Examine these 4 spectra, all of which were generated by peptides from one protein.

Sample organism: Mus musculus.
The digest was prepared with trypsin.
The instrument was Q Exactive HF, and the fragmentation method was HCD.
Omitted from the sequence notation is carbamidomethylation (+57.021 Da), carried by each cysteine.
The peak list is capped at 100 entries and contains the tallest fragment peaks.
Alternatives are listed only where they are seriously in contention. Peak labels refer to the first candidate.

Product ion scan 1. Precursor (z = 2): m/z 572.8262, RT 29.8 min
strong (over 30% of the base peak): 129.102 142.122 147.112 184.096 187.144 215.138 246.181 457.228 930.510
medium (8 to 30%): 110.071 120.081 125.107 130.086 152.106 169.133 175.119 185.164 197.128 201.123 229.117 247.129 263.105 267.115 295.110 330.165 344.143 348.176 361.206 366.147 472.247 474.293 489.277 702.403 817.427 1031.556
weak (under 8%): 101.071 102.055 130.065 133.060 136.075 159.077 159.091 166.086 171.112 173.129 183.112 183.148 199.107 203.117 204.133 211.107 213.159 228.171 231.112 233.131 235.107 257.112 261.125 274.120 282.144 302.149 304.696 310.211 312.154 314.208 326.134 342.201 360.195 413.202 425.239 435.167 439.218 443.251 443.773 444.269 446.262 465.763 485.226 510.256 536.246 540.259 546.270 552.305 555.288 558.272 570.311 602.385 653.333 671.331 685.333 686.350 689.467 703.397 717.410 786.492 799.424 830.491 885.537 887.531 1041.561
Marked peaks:
y1+ +K: 147.112
y2+ +V: 246.181
y3+ +D: 361.206
y4+ +L: 474.293
y5+ +K[+100.0160]: 702.403
y6+ +D: 817.427
y7+ +L: 930.510
y7++: 465.763
y8+ +T: 1031.556
b2+ +LT: 215.138
b4+ +LD: 443.251
y1-H2O+: 129.102
y1-NH3+: 130.086
y2-H2O+: 228.171
y6-H2O+: 799.424
b2-H2O+: 197.128
b3-H2O+: 310.211
b4-H2O+: 425.239
a2+: 187.144
int. TLD-H2O: 312.154
int. TLD: 330.165
int. LDK[+100.0160]: 457.228
int. TLDK[+100.0160]: 558.272
int. LDK[+100.0160]L: 570.311
Sequences that fit: {"LTLDK[+100.0160]LDVK": 0.99}

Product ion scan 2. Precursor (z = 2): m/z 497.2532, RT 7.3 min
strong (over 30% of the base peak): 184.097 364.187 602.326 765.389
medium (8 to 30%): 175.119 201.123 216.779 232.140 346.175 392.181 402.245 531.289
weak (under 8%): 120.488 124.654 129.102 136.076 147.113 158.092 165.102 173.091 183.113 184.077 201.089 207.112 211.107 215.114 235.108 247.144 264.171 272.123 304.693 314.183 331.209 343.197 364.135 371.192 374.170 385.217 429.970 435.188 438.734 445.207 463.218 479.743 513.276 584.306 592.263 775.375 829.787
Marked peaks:
y1+ +R: 175.119
y2+ +G: 232.140
y3+ +V: 331.209
y4+ +A: 402.245
y5+ +E: 531.289
y6+ +A: 602.326
y7+ +Y: 765.389
b2+ +K[+100.0160]Y: 392.181
b3+ +A: 463.218
b4+ +E: 592.263
y1-NH3+: 158.092
y2-NH3+: 215.114
y3-NH3+: 314.183
y4-NH3+: 385.217
y5-H2O+: 513.276
b2-H2O+: 374.170
b3-H2O+: 445.207
a1+: 201.123
a2+: 364.187
int. AE-CO: 173.091
int. AE: 201.089
int. YA-CO: 207.112
int. YA: 235.108
int. AEA: 272.123
int. AEAV: 371.192
int. YAEA: 435.188
imm(Y): 136.076
Sequences that fit: {"K[+100.0160]YAEAVGR": 0.99}

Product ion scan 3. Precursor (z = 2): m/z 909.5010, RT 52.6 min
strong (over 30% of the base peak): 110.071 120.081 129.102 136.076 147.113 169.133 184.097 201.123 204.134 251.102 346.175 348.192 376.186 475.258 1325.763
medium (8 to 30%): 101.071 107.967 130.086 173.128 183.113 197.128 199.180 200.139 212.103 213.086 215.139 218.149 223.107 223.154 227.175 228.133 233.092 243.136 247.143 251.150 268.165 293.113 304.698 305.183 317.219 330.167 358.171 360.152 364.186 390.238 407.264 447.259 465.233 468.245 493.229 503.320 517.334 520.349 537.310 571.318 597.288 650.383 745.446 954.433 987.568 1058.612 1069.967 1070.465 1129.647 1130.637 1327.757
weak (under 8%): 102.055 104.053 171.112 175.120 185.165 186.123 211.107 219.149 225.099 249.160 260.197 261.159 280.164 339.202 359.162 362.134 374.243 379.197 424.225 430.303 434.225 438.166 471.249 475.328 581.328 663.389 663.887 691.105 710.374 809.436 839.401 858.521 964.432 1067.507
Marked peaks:
y1+ +K: 147.113
y2+ +G: 204.134
y3+ +L: 317.219
y4+ +L: 430.303
y5+ +S: 517.334
y6+ +K[+100.0160]: 745.446
y7+ +L: 858.521
y8+ +E: 987.568
y9+ +A: 1058.612
y10+ +A: 1129.647
y12+ +PV: 1325.763
y12++: 663.389
b2+ +YS: 251.102
b3+ +L: 364.186
b4+ +E: 493.229
y1-H2O+: 129.102
y1-NH3+: 130.086
y2-H2O+: 186.123
b2-H2O+: 233.092
b3-H2O+: 346.175
a2+: 223.107
a4+: 465.233
int. PVA: 268.165
int. SLE: 330.167
int. PVAA: 339.202
int. PVAAE: 468.245
int. PVAAEL: 581.328
imm(E): 102.055
imm(Y): 136.076
y12++ 13C: 663.887
Sequences that fit: {"YSLEPVAAELK[+100.0160]SLLGK": 0.99}

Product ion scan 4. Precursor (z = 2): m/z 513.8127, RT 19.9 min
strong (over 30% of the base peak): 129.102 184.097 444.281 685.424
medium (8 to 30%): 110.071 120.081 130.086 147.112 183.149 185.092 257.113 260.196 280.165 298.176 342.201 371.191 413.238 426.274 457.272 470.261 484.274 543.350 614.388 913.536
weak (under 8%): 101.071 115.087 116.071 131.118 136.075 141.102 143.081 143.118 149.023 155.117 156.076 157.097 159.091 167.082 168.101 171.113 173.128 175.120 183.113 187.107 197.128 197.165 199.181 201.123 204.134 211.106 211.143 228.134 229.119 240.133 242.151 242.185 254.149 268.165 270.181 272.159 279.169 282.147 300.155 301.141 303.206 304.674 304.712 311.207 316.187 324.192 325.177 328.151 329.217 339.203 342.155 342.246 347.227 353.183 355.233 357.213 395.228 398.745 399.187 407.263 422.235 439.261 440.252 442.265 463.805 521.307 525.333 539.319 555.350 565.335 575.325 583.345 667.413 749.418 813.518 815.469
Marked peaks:
y1+ +K: 147.112
y2+ +I: 260.196
y3+ +S: 347.227
y4+ +P: 444.281
y5+ +V: 543.350
y6+ +A: 614.388
y7+ +A: 685.424
y8+ +K[+100.0160]: 913.536
y8++: 457.272
b2+ +IK[+100.0160]: 342.201
b3+ +A: 413.238
b4+ +A: 484.274
b5+ +V: 583.345
y1-H2O+: 129.102
y1-NH3+: 130.086
y2-H2O+: 242.185
y3-H2O+: 329.217
y4-H2O+: 426.274
y5-H2O+: 525.333
y7-H2O+: 667.413
b2-H2O+: 324.192
b2-NH3+: 325.177
b3-H2O+: 395.228
b5-H2O+: 565.335
b7-H2O+: 749.418
a5+: 555.350
int. AA-CO: 115.087
int. AA: 143.081
int. AV-CO: 143.118
int. PS-CO: 157.097
int. PS-H2O: 167.082
int. AV: 171.113
int. SI-CO: 173.128
int. SI-H2O: 183.113
int. PS: 185.092
int. VP: 197.128
int. SI: 201.123
int. AAV: 242.151
int. AVP: 268.165
int. K[+100.0160]A-CO: 272.159
int. PSI-H2O: 280.165
int. PSI: 298.176
int. K[+100.0160]A: 300.155
int. AAVP: 339.203
int. K[+100.0160]AA: 371.191
int. K[+100.0160]AAV: 470.261
Sequences that fit: {"IK[+100.0160]AAVPSIK": 0.99}

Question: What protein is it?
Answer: Phosphoglycerate kinase 1 (Pgk1, P09411).

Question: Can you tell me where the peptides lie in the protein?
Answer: LTLDKLDVK (7-15), IKAAVPSIK (40-48), YSLEPVAAELKSLLGK (76-91), KYAEAVGR (323-330).

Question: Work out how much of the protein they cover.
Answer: 42 out of 417 residues (10%).